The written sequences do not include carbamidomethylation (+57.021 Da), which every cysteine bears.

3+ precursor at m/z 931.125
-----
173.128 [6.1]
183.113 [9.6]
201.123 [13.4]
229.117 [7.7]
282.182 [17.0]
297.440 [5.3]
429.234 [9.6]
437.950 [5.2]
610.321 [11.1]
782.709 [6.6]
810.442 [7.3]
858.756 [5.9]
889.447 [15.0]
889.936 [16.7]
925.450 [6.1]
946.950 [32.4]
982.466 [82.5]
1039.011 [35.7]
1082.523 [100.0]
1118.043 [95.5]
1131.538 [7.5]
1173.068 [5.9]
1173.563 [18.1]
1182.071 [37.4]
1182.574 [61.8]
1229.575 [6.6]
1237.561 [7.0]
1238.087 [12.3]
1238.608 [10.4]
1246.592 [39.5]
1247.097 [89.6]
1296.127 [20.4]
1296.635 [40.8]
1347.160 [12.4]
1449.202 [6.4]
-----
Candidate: VTVEQASIADEVCSVLMGDDVELRR
Confidence in the match: 0.90
Mods: only the fixed ones
Molecular formula: C115H195N33O43S2
Backbone bonds with an ion: 8 of 24
Source protein: DNA topoisomerase (ATP-hydrolyzing) (gyrBR, A0A0D8FW09)
Organism: Ferrimicrobium acidiphilum
Observed mass: 2790.353 Da
Order not fixed by the main ion series: V1-T2, D10-R25
Assigned peaks: y19²⁺ at 1082.523, y20²⁺ at 1118.043, y22²⁺ M+1 at 1247.097, y17²⁺ at 982.466, y21²⁺ M+1 at 1182.574, y23²⁺ M+1 at 1296.635, y22²⁺ at 1246.592, y21²⁺ at 1182.071, y18²⁺ at 1039.011, y16²⁺ at 946.950, y23²⁺ at 1296.127, y21-NH3²⁺ at 1173.563, b3-H2O at 282.182, b2 at 201.123, y22-NH3²⁺ at 1238.087, b6-H2O at 610.321, b2-H2O at 183.113, b4 at 429.234, internal VE at 229.117, b8-H2O at 810.442, precursor-NH3³⁺ at 925.450, a2 at 173.128, y21-H2O²⁺ at 1173.068

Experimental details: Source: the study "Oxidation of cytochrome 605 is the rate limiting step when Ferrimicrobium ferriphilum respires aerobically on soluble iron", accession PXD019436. Sample from Ferrimicrobium acidiphilum DSM 19497. Sample details: strain: DSM 19497; material: cells. Peptides were generated by digestion with trypsin. MS2 spectra: HCD, acquired on Orbitrap Fusion.